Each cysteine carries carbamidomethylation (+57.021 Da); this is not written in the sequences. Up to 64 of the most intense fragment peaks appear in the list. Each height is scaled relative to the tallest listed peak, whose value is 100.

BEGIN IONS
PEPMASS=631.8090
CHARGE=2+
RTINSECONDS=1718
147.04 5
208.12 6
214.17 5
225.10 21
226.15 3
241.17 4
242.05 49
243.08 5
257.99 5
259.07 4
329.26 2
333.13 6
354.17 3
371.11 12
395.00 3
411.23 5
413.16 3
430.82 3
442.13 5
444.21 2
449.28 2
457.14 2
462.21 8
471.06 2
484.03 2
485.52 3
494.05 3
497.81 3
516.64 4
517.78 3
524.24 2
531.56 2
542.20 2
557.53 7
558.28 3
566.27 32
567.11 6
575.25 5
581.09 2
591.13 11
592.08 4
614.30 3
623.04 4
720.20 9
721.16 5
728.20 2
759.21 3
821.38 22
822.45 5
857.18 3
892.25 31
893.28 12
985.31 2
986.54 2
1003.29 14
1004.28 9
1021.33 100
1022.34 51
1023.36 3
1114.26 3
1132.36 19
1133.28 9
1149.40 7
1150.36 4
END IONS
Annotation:
- y1+, 147.04
- y3+, 333.13
- y4+, 462.21
- y5+, 591.13
- y6+, 720.20
- y7+, 821.38
- y7++, 411.23
- y8+, 892.25
- y9+, 1021.33
- y10+, 1149.40
- y10++, 575.25
- b2+, 242.05
- b3+, 371.11
- b4+, 442.13
- y4-H2O+, 444.21
- y9-H2O+, 1003.29
- y10-NH3+, 1132.36
- y10-H2O++, 566.27
- b2-NH3+, 225.10
- b3-NH3+, 354.17
- a2+, 214.17
- y5+ 13C, 592.08
- y6+ 13C, 721.16
- y7+ 13C, 822.45
- y8+ 13C, 893.28
- y9-H2O+ 13C, 1004.28
- y9+ 13C, 1022.34
- y10-NH3+ 13C, 1133.28
- y10+ 13C, 1150.36
Plausible peptides:
1) IQEATEEESVK - secure
PTMs: none
Molecular formula: C52H87N13O23
Theoretical neutral mass: 1261.6038 Da
Bonds covered: 9 of 10
Protein match: Electron transfer flavoprotein small subunit (HMPREF0389_01597, D6GU07)
Protein's organism: Filifactor alocis
Measured neutral mass: 1261.603 Da
Order taken from the database: S9-V10

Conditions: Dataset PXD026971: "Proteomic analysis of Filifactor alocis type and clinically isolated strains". Sample source (organism): Filifactor alocis. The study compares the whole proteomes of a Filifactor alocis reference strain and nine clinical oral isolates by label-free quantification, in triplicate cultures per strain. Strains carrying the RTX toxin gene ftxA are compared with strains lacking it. Experimental condition: material: cells; medium: fastidious anaerobe agar; time: 3 days; extract: tryptic digest (PreOmics iST). Protease for the digest: trypsin. Acquired on Orbitrap Fusion with HCD. Fragments were measured at unit resolution, so match them within 0.5 m/z.